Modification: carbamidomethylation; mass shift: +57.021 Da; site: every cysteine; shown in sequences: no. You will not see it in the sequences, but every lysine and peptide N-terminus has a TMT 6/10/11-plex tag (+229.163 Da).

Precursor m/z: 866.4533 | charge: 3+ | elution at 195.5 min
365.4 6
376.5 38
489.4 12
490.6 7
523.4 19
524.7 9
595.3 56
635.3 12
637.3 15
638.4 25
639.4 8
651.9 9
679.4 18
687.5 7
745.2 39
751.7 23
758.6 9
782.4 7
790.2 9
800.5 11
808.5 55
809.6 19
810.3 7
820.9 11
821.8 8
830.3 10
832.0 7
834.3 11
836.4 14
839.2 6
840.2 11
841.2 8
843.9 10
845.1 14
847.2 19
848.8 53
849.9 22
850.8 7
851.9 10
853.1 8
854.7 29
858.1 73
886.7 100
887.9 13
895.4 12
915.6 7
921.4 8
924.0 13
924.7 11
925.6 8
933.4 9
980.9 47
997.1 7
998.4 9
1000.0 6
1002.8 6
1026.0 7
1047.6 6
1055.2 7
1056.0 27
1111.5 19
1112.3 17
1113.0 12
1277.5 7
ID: FSEDAFNSTFISTIGIDFK
Est. probability: 60%
Other candidates: FSDDAFNTTFISTIGIDFK (30%)
Observed mass: 2596.338 Da
Interpreted peaks (first sequence): 376.5 y4(2+) or y1, 523.4 y2, 638.4 y3, 639.4 y3 isotope, 679.4 b10-18(2+), 745.2 b11(2+), 808.5 y5, 809.6 y5 isotope, 836.4 y13(2+), 839.2 b13(2+), 886.7 b14-18(2+), 895.4 b14(2+), 924.0 b15(2+), 980.9 b16(2+), 1111.5 b18(2+) or y18(2+)

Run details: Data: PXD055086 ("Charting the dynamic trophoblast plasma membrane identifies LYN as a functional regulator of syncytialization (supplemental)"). Source species: Homo sapiens. Proximity-labelled cells lysed, methanol-precipitated, reduced/alkylated, biotinylated proteins enriched on streptavidin agarose, on-bead trypsin digestion, TMT10plex labelling, pooled, desalted; LC-MS/MS on Orbitrap Fusion Lumos. Recorded for this sample: extract: streptavidin enrichment of proximity-biotinylated plasma membrane proteins. The peptides result from digestion with trypsin. For these measurements the instrument was Orbitrap Fusion Lumos and fragmentation was done by CID. Fragments were measured at unit resolution, so match them within 0.5 m/z.